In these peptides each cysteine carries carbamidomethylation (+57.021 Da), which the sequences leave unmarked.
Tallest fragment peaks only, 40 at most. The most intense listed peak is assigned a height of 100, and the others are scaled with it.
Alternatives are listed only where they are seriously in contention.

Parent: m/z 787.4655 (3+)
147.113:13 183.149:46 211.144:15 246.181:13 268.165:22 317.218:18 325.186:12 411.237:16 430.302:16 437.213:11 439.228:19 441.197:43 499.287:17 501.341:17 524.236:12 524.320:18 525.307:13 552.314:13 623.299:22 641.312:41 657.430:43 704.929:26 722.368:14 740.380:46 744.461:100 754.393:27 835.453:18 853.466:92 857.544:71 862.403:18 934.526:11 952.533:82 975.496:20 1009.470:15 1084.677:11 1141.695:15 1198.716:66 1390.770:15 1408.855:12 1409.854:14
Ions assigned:
y1 147.113
y2 246.181
y3 317.218
y4 430.302
y5 501.341
y7 657.430
y8 744.461
y9 857.544
y12 1084.677
y13 1141.695
y14 1198.716
y16 1408.855
y16++ 704.929
b6 641.312
b7 740.380
b8 853.466
b9 952.533
b15 1390.770
b6-H2O 623.299
b7-H2O 722.368
b8-H2O 835.453
b9-H2O 934.526
int PI-CO 183.149
int PI 211.144
int PIG 268.165
int PIGG 325.186
int PIGGGG 439.228
int PDLD 441.197
y16 M+1 1409.854
Rank 1: VPDLDTVIVPIGGGGLISGVALAVK
Certainty: 99%
Mods: none | Elemental formula: C108H186N26O32 | Calculated mass: 2359.3726 Da | Error: +0.9 ppm | Cleavages seen: 16 of 24 | Protein's organism: Bdellovibrio bacteriovorus | Measured neutral mass: 2359.375 Da | Order taken from the database: V1-T6, P10-I11, G19-V20

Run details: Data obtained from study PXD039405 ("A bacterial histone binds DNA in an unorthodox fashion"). Proteins were digested with trypsin. Fragmentation type: HCD.